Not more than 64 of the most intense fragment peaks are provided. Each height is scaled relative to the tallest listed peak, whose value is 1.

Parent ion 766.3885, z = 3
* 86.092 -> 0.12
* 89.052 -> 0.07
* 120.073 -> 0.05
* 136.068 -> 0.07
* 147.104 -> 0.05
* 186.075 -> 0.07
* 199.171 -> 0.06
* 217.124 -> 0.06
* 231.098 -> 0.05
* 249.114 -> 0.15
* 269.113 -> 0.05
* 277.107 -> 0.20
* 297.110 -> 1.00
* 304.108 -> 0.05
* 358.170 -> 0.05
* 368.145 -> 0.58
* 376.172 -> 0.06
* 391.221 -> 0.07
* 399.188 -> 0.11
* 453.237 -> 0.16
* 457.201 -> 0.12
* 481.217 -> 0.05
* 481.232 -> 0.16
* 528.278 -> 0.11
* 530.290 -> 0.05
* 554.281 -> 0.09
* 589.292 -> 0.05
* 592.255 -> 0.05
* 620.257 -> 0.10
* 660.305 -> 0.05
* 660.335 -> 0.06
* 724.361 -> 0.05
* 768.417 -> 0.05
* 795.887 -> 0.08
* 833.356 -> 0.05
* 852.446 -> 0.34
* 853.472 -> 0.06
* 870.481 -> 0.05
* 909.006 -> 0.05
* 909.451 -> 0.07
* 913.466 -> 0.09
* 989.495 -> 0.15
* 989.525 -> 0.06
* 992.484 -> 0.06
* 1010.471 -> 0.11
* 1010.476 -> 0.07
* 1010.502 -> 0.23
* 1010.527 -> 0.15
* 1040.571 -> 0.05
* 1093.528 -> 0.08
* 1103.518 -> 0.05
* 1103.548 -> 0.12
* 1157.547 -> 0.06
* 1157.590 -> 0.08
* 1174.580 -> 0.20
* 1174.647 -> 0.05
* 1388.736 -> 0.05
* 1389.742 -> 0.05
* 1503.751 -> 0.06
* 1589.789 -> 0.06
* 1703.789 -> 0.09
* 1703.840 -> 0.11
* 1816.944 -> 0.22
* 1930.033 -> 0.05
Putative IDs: {"(-17.03)-QGQAIILSDTIANHGASLFAMR": "50%", "(-17.03)-QGQAIIISDTIANHGASLFAMR": "50%"}
The I/L forms fit the peaks equally well.
Fragment assignments (top candidate):
- 481.232: b5
- 795.887: y15++
- 852.446: y8
- 909.451: b9
- 989.495: y9
- 1010.527: b10
- 1103.548: y10
- 1157.547: y11-NH3
- 1174.580: y11
- 1388.736: y13
- 1389.742: y13 isotope
- 1503.751: y14
- 1703.840: y16
- 1816.944: y17
- 1930.033: y18

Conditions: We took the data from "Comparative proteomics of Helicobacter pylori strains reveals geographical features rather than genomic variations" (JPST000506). Recorded for this sample: organism: Helicobacter pylori. The enzyme used for digestion was trypsin.